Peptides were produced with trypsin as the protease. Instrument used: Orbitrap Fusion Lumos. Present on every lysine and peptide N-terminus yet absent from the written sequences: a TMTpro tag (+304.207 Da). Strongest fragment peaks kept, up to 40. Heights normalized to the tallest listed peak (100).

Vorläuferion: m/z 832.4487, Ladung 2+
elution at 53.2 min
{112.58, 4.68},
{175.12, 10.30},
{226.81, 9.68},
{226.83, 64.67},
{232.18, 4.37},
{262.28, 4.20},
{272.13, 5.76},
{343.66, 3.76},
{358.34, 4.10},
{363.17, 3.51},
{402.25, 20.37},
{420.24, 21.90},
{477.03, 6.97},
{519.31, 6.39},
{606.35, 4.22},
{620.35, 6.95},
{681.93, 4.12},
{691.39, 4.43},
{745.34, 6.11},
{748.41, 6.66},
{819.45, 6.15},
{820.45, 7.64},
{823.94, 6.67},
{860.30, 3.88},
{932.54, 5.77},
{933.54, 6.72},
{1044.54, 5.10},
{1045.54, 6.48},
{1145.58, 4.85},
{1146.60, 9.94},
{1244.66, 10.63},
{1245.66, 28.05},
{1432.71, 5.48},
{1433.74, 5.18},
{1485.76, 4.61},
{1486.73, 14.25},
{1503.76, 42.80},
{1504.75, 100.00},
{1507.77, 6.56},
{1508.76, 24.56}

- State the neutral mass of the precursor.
  The neutral mass is 1662.883 Da, from (m/z − 1.00728) × 2.

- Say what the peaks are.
  b1 420.24
y3 402.25
y12 1244.66
y1 175.12
b3 620.35
b7 M+1 933.54
p-NH3++ 823.94
b5 748.41
y10 M+1 1045.54
b2 519.31
b6 819.45
b7 932.54
y2-NH3 272.13
y10 1044.54
y11 1145.58
b4 691.39

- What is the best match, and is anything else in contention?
  DVTAGAIQSDINR - 99%

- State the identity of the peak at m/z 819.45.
  m/z 819.45 is due to b6, that is, the first 6 residues (DVTAGA), charge 1+.